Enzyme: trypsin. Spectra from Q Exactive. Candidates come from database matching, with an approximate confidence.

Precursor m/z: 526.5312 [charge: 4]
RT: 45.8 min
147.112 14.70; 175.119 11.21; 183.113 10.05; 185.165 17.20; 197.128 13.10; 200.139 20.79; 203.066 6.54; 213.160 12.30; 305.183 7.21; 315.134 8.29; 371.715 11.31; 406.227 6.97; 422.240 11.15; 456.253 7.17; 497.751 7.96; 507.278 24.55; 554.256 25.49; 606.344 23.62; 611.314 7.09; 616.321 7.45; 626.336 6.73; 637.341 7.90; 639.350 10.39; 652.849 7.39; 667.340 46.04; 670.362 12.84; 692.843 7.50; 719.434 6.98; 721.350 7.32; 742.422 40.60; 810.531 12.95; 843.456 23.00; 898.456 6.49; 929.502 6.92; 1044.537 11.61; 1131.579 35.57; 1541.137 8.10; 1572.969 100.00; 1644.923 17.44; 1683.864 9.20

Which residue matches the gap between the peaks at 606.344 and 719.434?
A gap of 113.090 fits leucine or isoleucine (L/I), residue mass 113.084.

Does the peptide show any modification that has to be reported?
Reportable modification: yes; carbamidomethylation on C3.

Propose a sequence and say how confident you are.
1. NLC(cam)ANLIRHEYIVTTSAK - 99%

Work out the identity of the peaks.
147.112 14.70 [y1]; 175.119 11.21 [?]; 183.113 10.05 [?]; 185.165 17.20 [?]; 197.128 13.10 [?]; 200.139 20.79 [a2]; 203.066 6.54 [?]; 213.160 12.30 [?]; 305.183 7.21 [y3]; 315.134 8.29 [?]; 371.715 11.31 [?]; 406.227 6.97 [y4]; 422.240 11.15 [?]; 456.253 7.17 [?]; 497.751 7.96 [y9-NH3^2+]; 507.278 24.55 [y5]; 554.256 25.49 [?]; 606.344 23.62 [y6]; 611.314 7.09 [b10^2+]; 616.321 7.45 [?]; 626.336 6.73 [?]; 637.341 7.90 [?]; 639.350 10.39 [?]; 652.849 7.39 [y11^2+]; 667.340 46.04 [?]; 670.362 12.84 [?]; 692.843 7.50 [b11^2+]; 719.434 6.98 [y7]; 721.350 7.32 [?]; 742.422 40.60 [?]; 810.531 12.95 [?]; 843.456 23.00 [?]; 898.456 6.49 [?]; 929.502 6.92 [y16-H2O^2+]; 1044.537 11.61 [?]; 1131.579 35.57 [y10-NH3]; 1541.137 8.10 [?]; 1572.969 100.00 [?]; 1644.923 17.44 [y14]; 1683.864 9.20 [?]